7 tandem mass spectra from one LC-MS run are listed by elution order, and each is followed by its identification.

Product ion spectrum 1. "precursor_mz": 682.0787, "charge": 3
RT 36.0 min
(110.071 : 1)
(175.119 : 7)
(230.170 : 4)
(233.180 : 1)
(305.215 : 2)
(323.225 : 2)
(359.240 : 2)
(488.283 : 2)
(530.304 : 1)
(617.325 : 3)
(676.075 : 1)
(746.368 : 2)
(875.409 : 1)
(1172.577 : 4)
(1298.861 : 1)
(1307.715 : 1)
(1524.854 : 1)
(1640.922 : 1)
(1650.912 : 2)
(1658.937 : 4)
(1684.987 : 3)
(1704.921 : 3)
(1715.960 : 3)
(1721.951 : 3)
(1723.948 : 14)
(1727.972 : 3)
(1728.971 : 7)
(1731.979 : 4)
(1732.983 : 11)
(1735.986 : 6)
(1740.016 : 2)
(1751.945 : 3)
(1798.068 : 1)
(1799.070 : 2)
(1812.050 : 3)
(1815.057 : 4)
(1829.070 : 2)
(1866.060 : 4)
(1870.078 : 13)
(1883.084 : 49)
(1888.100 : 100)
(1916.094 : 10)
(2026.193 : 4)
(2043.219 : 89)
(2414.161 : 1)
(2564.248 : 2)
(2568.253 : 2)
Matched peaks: 175.119 = y1 +R, 359.240 = y3 +LA, 488.283 = y4 +E, 617.325 = y5 +E, 746.368 = y6 +E, 875.409 = y7 +E, 1307.715 = y8 +K(tmtpro), 1298.861 = b3 +(tmtpro)-K(tmtpro)K(tmtpro)E, 1799.070 = b7, 676.075 = precursor-H2O+++, 305.215 = cleaved tag
Candidate sequences:
* (tmtpro)-K(tmtpro)K(tmtpro)EEEELAR, probability 0.90
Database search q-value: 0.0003

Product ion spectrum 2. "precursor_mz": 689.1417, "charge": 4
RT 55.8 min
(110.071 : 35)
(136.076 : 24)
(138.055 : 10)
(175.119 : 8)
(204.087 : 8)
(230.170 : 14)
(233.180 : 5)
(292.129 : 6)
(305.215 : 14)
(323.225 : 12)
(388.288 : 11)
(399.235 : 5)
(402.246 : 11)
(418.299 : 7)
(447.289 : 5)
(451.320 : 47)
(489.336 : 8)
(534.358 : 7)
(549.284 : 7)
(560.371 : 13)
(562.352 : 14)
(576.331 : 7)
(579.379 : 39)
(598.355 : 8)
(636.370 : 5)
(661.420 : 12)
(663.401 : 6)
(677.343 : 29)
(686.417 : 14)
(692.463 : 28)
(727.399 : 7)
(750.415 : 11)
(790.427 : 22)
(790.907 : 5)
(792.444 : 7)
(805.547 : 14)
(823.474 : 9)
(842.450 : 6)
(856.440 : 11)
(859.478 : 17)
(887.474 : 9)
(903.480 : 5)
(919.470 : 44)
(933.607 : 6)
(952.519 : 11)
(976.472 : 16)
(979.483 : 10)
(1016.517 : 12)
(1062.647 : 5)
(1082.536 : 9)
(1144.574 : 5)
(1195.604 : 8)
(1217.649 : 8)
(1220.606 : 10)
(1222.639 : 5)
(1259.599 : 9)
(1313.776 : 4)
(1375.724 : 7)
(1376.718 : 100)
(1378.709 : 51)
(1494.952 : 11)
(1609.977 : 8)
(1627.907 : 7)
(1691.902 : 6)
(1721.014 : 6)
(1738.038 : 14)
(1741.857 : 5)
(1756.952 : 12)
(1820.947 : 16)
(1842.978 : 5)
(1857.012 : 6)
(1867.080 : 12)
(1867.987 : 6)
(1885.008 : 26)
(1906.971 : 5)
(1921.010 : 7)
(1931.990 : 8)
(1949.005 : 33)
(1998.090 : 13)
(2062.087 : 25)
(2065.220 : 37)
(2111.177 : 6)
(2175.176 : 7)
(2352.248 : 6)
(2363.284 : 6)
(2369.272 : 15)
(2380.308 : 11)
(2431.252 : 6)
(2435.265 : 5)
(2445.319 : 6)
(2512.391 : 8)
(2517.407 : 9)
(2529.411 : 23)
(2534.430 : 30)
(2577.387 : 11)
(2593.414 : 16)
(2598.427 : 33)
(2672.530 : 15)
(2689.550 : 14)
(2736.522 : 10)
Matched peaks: 451.320 = y1 +K(tmtpro), 579.379 = y2 +Q, 692.463 = y3 +I, 805.547 = y4 +L, 933.607 = y5 +Q, 1062.647 = y6 +E, 1494.952 = y7 +K(tmtpro), 1609.977 = y8 +D, 1738.038 = y9 +Q, 1867.080 = y10 +E, 418.299 = b1 +(tmtpro)-L, 489.336 = b2 +A, 636.370 = b3 +M(ox), 750.415 = b4 +N, 887.474 = b5 +H, 1016.517 = b6 +E, 1144.574 = b7 +Q, 1259.599 = b8 +D, 1691.902 = b9 +K(tmtpro), 1820.947 = b10 +E, 1949.005 = b11 +Q, 2062.087 = b12 +L, 2175.176 = b13 +I, 562.352 = y2-NH3, 1721.014 = y9-NH3, 686.417 = b4-CH4SO, 823.474 = b5-CH4SO, 952.519 = b6-CH4SO, 1195.604 = b8-CH4SO, 1627.907 = b9-CH4SO, 1756.952 = b10-CH4SO, 1885.008 = b11-CH4SO, 1931.990 = b11-NH3, 1998.090 = b12-CH4SO, 2111.177 = b13-CH4SO, 859.478 = a5, 1921.010 = a11, 110.071 = immonium H, 305.215 = cleaved tag
Candidate sequences:
* (tmtpro)-LAM(ox)NHEQDK(tmtpro)EQLIQK(tmtpro), probability 0.99
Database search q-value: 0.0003

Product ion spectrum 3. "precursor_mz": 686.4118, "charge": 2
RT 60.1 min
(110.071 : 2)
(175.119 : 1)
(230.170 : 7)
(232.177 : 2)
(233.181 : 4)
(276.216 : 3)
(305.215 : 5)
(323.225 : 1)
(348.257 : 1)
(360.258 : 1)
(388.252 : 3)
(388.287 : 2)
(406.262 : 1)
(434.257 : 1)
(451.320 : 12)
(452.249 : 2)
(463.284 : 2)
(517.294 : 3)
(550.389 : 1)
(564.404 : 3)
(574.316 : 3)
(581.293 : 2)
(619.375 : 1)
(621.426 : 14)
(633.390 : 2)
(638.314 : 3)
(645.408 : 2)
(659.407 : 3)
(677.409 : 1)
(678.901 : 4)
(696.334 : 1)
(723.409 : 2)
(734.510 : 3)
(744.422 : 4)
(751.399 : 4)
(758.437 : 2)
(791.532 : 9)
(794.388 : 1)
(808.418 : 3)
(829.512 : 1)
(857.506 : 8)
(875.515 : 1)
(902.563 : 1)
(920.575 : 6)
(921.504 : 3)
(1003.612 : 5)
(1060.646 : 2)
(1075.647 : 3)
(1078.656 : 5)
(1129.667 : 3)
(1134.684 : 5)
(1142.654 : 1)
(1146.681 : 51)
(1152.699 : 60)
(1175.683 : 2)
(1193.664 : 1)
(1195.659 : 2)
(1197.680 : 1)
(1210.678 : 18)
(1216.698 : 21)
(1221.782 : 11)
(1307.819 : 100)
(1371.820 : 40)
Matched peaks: 451.320 = y1 +K(tmtpro), 564.404 = y2 +L, 621.426 = y3 +G, 734.510 = y4 +I, 791.532 = y5 +G, 920.575 = y6 +E, 452.249 = b1 +(tmtpro)-M(ox), 581.293 = b2 +E, 638.314 = b3 +G, 751.399 = b4 +I, 808.418 = b5 +G, 921.504 = b6 +L, 902.563 = y6-H2O, 517.294 = b2-CH4SO, 574.316 = b3-CH4SO, 744.422 = b5-CH4SO, 857.506 = b6-CH4SO, 677.409 = precursor-H2O++, 1371.820 = precursor, 305.215 = cleaved tag
Candidate sequences:
* (tmtpro)-M(ox)EGIGLK(tmtpro), probability 0.90
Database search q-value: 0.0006

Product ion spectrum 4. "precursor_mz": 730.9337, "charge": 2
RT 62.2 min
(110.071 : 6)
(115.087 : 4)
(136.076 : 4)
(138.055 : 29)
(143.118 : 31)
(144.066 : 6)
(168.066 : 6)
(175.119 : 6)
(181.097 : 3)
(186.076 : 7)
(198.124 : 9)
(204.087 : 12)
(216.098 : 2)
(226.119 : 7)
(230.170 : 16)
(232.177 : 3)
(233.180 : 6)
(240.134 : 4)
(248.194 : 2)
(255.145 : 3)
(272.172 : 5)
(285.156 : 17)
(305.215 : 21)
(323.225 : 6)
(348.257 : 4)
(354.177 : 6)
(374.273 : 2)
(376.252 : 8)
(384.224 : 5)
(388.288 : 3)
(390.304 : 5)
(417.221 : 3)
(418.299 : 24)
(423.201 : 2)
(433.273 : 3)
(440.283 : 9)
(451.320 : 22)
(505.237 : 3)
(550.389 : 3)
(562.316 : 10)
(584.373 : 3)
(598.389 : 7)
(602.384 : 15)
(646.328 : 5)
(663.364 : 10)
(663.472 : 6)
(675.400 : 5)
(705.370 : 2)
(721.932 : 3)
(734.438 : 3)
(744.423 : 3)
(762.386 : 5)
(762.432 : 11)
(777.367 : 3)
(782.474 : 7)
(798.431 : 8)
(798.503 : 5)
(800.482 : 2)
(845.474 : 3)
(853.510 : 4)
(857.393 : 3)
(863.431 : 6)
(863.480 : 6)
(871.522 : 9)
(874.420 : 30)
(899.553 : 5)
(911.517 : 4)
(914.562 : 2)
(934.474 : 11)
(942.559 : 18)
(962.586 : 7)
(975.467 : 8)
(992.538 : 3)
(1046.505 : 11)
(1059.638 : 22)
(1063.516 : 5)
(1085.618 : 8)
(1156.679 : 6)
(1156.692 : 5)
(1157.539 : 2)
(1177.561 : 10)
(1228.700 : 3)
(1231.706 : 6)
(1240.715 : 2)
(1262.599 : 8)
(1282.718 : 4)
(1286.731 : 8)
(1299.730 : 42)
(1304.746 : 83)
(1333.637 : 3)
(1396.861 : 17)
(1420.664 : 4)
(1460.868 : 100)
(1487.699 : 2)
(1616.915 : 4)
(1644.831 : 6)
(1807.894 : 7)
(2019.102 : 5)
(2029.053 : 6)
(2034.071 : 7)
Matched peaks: 451.320 = y1 +K(tmtpro), 598.389 = y2 +F, 798.503 = y4 +VT, 899.553 = y5 +T, 1085.618 = y7 +GE, 376.252 = b1 +(tmtpro)-A, 433.273 = b2 +G, 562.316 = b3 +E, 663.364 = b4 +T, 762.432 = b5 +V, 863.480 = b6 +T, 744.423 = b5-H2O, 845.474 = b6-H2O, 992.538 = b7-H2O, 348.257 = a1, 734.438 = a5, 721.932 = precursor-H2O++, 1460.868 = precursor, 305.215 = cleaved tag
Candidate sequences:
* (tmtpro)-AGETVTFK(tmtpro), probability 0.90
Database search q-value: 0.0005

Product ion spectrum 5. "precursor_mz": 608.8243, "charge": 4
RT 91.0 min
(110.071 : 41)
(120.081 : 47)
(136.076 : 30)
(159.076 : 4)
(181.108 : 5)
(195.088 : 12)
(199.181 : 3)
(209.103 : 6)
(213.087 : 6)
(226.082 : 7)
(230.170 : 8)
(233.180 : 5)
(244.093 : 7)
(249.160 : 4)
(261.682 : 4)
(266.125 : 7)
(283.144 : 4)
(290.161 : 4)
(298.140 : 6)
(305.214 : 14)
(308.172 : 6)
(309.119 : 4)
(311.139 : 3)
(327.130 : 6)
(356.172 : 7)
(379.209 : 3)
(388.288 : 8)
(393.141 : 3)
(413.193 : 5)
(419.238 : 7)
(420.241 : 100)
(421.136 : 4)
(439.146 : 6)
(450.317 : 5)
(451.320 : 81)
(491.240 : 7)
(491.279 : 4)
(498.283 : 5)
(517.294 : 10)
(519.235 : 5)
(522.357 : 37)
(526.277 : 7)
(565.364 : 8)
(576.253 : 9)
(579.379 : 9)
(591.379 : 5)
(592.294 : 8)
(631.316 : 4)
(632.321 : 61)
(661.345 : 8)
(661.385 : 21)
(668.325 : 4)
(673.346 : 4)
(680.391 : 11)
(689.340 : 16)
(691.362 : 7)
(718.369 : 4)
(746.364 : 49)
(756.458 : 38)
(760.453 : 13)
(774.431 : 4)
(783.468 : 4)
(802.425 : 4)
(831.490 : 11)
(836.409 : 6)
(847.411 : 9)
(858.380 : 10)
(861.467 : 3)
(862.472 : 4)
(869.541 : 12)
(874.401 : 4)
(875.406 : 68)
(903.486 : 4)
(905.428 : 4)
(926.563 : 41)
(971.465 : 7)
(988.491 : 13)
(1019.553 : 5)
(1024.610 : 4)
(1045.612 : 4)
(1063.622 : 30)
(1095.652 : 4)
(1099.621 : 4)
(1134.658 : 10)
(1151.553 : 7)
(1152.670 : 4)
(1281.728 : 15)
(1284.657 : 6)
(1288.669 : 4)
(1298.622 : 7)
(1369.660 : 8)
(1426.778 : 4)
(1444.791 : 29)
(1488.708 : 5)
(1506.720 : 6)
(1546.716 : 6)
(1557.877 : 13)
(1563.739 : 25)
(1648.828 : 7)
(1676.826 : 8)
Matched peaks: 451.320 = y1 +K(tmtpro), 522.357 = y2 +A, 261.682 = y2++, 756.458 = y4 +FS, 869.541 = y5 +L, 926.563 = y6 +G, 1063.622 = y7 +H, 1134.658 = y8 +A, 1281.728 = y9 +F, 1444.791 = y10 +Y, 1557.877 = y11 +L, 420.241 = b1 +(tmtpro)-D, 517.294 = b2 +P, 632.321 = b3 +D, 746.364 = b4 +N, 875.406 = b5 +E, 988.491 = b6 +L, 1151.553 = b7 +Y, 1298.622 = b8 +F, 1369.660 = b9 +A, 1506.720 = b10 +H, 1563.739 = b11 +G, 1676.826 = b12 +L, 591.379 = y3-H2O, 1045.612 = y7-H2O, 1426.778 = y10-H2O, 858.380 = b5-NH3, 971.465 = b6-NH3, 1488.708 = b10-H2O, 1546.716 = b11-NH3, 718.369 = a4, 847.411 = a5, 1648.828 = a12, 159.076 = int(SA), 181.108 = int(AH-CO), 195.088 = int(HG), 209.103 = int(AH), 213.087 = int(PD), 226.082 = int(NE-H2O), 244.093 = int(NE), 266.125 = int(AHG), 283.144 = int(YF-CO), 308.172 = int(HGL), 311.139 = int(YF), 327.130 = int(PDN), 356.172 = int(FAH), 379.209 = int(AHGL), 413.193 = int(FAHG), 519.235 = int(YFAH), 110.071 = immonium H, 120.081 = immonium F, 136.076 = immonium Y, 305.214 = cleaved tag
Candidate sequences:
* (tmtpro)-DPDNELYFAHGLFSAK(tmtpro), probability 0.99
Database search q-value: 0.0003

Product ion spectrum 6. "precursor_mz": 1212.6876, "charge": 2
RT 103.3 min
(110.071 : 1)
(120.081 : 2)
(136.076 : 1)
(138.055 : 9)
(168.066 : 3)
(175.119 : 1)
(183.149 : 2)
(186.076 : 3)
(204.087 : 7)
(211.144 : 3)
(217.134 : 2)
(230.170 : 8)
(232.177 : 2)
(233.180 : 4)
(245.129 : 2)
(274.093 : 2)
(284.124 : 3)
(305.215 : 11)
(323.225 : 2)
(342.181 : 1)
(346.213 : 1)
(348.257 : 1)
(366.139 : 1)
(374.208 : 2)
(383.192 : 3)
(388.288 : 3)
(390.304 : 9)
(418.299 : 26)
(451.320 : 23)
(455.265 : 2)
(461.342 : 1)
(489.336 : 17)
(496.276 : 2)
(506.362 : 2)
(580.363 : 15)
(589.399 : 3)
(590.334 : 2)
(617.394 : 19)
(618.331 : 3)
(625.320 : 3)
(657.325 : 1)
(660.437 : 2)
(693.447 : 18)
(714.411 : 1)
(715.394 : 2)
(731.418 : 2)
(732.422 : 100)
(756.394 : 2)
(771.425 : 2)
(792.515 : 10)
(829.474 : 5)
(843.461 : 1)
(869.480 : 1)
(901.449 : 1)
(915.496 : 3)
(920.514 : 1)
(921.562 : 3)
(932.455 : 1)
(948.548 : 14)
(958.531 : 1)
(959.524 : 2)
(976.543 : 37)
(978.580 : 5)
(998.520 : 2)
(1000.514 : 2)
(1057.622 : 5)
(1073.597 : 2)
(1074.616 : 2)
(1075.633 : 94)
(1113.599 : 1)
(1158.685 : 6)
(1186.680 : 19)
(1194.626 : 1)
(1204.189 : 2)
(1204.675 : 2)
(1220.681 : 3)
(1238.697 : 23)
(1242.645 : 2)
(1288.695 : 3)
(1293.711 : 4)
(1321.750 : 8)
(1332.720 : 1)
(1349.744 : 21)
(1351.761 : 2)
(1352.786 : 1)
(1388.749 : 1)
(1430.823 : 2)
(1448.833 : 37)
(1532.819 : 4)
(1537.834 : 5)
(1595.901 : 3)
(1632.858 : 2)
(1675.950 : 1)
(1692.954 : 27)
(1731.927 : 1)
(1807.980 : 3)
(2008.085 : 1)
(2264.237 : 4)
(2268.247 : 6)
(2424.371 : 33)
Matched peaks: 451.320 = y1 +K(tmtpro), 580.363 = y2 +E, 693.447 = y3 +L, 792.515 = y4 +V, 921.562 = y5 +E, 978.580 = y6 +G, 1075.633 = y7 +P, 1238.697 = y8 +Y, 1448.833 = y10 +PL, 1595.901 = y11 +F, 1692.954 = y12 +P, 1807.980 = y13 +D, 418.299 = b1 +(tmtpro)-L, 489.336 = b2 +A, 617.394 = b3 +Q, 732.422 = b4 +D, 829.474 = b5 +P, 976.543 = b6 +F, 1073.597 = b7 +P, 1186.680 = b8 +L, 1349.744 = b9 +Y, 1632.858 = b12 +PGE, 1731.927 = b13 +V, 1057.622 = y7-H2O, 1220.681 = y8-H2O, 1430.823 = y10-H2O, 714.411 = b4-H2O, 715.394 = b4-NH3, 958.531 = b6-H2O, 959.524 = b6-NH3, 1332.720 = b9-NH3, 390.304 = a1, 461.342 = a2, 589.399 = a3, 948.548 = a6, 1158.685 = a8, 1321.750 = a9, 2424.371 = precursor, 183.149 = int(PL-CO), 211.144 = int(PL), 217.134 = int(PF-CO), 245.129 = int(PF), 284.124 = int(PGE), 342.181 = int(PFP), 374.208 = int(PLY), 383.192 = int(PGEV), 455.265 = int(PFPL), 496.276 = int(PGEVL), 618.331 = int(PFPLY), 625.320 = int(PGEVLE), 657.325 = int(PLYPGE), 120.081 = immonium F, 136.076 = immonium Y, 305.215 = cleaved tag
Candidate sequences:
* (tmtpro)-LAQDPFPLYPGEVLEK(tmtpro), probability 0.99
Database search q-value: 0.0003

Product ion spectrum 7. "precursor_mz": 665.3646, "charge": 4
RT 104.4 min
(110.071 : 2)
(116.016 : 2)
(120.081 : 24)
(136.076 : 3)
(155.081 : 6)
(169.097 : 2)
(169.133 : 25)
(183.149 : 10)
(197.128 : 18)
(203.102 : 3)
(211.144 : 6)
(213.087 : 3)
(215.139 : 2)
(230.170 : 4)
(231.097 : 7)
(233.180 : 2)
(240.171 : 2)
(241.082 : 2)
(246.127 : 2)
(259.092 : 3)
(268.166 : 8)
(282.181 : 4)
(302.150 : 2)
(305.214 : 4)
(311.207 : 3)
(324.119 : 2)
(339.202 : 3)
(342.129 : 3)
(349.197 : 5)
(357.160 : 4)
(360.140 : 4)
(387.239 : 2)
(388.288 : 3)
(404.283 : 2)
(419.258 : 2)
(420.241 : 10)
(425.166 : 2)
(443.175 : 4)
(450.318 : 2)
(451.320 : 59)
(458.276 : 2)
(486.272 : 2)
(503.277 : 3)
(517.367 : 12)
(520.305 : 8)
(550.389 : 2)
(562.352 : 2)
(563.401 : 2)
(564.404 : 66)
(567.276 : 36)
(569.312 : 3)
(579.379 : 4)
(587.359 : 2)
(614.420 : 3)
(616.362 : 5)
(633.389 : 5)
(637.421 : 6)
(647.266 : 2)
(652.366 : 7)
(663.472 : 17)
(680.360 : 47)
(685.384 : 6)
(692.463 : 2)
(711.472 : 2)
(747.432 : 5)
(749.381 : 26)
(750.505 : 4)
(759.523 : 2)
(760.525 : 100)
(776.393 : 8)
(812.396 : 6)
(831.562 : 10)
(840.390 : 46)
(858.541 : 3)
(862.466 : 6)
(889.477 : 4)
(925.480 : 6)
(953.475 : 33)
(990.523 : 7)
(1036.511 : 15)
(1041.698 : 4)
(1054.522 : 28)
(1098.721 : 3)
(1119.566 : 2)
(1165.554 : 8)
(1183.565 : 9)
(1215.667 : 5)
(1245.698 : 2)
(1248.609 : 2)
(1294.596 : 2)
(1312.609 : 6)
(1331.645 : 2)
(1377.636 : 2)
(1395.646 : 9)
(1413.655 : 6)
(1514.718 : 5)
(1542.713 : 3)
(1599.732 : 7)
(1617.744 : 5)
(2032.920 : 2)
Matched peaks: 451.320 = y1 +K(tmtpro), 564.404 = y2 +I, 663.472 = y3 +V, 760.525 = y4 +P, 831.562 = y5 +A, 1041.698 = y7 +PL, 1098.721 = y8 +G, 420.241 = b1 +(tmtpro)-D, 567.276 = b2 +M(ox), 680.360 = b3 +L, 840.390 = b4 +C(cam), 953.475 = b5 +I, 1054.522 = b6 +T, 1183.565 = b7 +E, 1312.609 = b8 +E, 1413.655 = b9 +T, 1617.744 = b11 +FG, 503.277 = b2-CH4SO, 616.362 = b3-CH4SO, 776.393 = b4-CH4SO, 889.477 = b5-CH4SO, 990.523 = b6-CH4SO, 1036.511 = b6-H2O, 1119.566 = b7-CH4SO, 1165.554 = b7-H2O, 1248.609 = b8-CH4SO, 1294.596 = b8-H2O, 1395.646 = b9-H2O, 1542.713 = b10-H2O, 1599.732 = b11-H2O, 652.366 = a3, 812.396 = a4, 925.480 = a5, 155.081 = int(GP), 169.097 = int(AP), 169.133 = int(PV-CO), 183.149 = int(PL-CO), 197.128 = int(PV), 203.102 = int(TE-CO), 211.144 = int(PL), 213.087 = int(TE-H2O), 215.139 = int(IT), 231.097 = int(TE), 241.082 = int(EE-H2O), 259.092 = int(EE), 268.166 = int(GPL), 282.181 = int(PLA), 302.150 = int(FGP), 339.202 = int(GPLA), 342.129 = int(TEE-H2O), 360.140 = int(TEE), 120.081 = immonium F, 305.214 = cleaved tag
Candidate sequences:
* (tmtpro)-DM(ox)LC(cam)ITEETFGPLAPVIK(tmtpro), probability 0.99
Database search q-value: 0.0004

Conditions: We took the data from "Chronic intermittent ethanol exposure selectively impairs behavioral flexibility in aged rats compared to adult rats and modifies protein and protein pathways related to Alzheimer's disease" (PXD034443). The sample was sourced from Rattus norvegicus. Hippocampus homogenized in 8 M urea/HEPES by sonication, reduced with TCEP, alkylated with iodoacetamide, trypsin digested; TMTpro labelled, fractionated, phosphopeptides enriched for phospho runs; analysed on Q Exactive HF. Peptides were produced with trypsin as the protease. The instrument in this experiment was Q Exactive HF.